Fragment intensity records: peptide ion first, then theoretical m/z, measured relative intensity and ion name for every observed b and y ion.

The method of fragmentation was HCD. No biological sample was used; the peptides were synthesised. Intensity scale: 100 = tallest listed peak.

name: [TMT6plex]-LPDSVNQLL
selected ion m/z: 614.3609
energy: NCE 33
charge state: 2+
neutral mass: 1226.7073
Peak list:
132.102   18.0 (y1+)
245.186   17.0 (y2+)
343.254   29.0 (b1+)
555.334   27.0 (b3+)
642.366   88.0 (b4+)
741.434   100.0 (b5+)
855.477   36.0 (b6+)
983.536   53.0 (b7+)
1096.620   6.0 (b8+)
//

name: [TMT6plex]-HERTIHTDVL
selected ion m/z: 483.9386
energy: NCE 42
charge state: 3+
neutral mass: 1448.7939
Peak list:
132.102   27.0 (y1+)
184.118   3.0 (b1++)
231.170   10.0 (y2+)
326.690   21.0 (b3++)
367.229   18.0 (b1+)
377.214   75.0 (b4++)
433.756   84.0 (b5++)
496.272   12.0 (b2+)
502.285   85.0 (b6++)
552.809   11.0 (b7++)
610.323   100.0 (b8++)
652.373   3.0 (b3+)
753.421   3.0 (b4+)
866.505   11.0 (b5+)
//

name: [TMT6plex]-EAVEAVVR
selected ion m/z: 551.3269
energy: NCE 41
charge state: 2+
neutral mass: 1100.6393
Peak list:
175.119   100.0 (y1+)
274.187   10.0 (y2+)
359.213   28.0 (b1+)
373.256   4.0 (y3+)
430.250   33.0 (b2+)
444.293   41.0 (y4+)
529.318   36.0 (b3+)
573.336   7.0 (y5+)
658.361   77.0 (b4+)
672.404   7.0 (y6+)
729.398   92.0 (b5+)
743.441   29.0 (y7+)
828.466   27.0 (b6+)
//

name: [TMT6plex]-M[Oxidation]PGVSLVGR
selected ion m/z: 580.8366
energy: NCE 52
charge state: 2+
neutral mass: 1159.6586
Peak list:
175.119   100.0 (y1+)
232.140   29.0 (y2+)
331.209   20.0 (y3+)
377.206   22.0 (b1+)
444.293   16.0 (y4+)
531.325   13.0 (y5+)
630.393   7.0 (y6+)
687.415   11.0 (y7+)
717.380   3.0 (b5+)
784.468   41.0 (y8+)
//

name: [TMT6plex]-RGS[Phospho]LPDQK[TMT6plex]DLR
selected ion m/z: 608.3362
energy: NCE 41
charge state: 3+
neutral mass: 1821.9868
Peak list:
175.119   29.0 (y1+)
222.150   2.0 (b2++)
288.203   100.0 (y2+)
305.649   1.0 (b3++)
386.271   7.0 (b1+)
403.230   2.0 (y3+)
443.293   2.0 (b2+)
444.777   16.0 (y5++)
550.817   4.0 (y7++)
607.359   3.0 (y8++)
888.546   2.0 (y5+)
//

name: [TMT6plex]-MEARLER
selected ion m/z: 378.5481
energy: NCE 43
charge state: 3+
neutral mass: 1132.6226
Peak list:
175.119   100.0 (y1+)
304.162   21.0 (y2+)
322.696   25.0 (y5++)
359.199   15.0 (b4++)
361.211   38.0 (b1+)
387.217   4.0 (y6++)
417.246   31.0 (y3+)
490.253   33.0 (b2+)
561.290   6.0 (b3+)
//